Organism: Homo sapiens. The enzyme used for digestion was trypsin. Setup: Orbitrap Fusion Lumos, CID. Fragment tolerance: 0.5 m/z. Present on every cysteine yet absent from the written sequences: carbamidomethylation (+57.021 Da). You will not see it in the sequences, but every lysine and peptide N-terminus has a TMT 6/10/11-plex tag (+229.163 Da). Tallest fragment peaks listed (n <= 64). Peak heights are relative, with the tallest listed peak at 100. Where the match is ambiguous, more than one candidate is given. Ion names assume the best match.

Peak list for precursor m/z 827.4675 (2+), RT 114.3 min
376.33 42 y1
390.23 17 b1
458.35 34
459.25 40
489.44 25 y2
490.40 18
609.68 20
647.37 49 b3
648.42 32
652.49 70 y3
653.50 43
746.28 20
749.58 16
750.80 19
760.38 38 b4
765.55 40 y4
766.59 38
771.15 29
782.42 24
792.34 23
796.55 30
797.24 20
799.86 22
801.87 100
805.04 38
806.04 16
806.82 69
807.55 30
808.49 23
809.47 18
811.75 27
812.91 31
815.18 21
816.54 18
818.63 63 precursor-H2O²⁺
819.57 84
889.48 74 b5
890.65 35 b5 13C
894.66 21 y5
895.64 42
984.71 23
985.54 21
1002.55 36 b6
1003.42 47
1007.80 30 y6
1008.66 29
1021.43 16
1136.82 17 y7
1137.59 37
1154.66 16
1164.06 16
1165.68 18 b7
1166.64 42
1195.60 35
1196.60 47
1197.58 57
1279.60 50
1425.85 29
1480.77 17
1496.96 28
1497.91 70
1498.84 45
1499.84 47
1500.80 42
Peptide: CQEIEIYLK - 0.99
Modifications: only the fixed ones | Theoretical neutral mass: 1652.9213 Da | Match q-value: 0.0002 | Source protein: Golgin subfamily B member 1 (GOLGB1, Q14789) | Position in protein: 1055-1063 | Taxon: Homo sapiens | Neutral mass: 1652.920 Da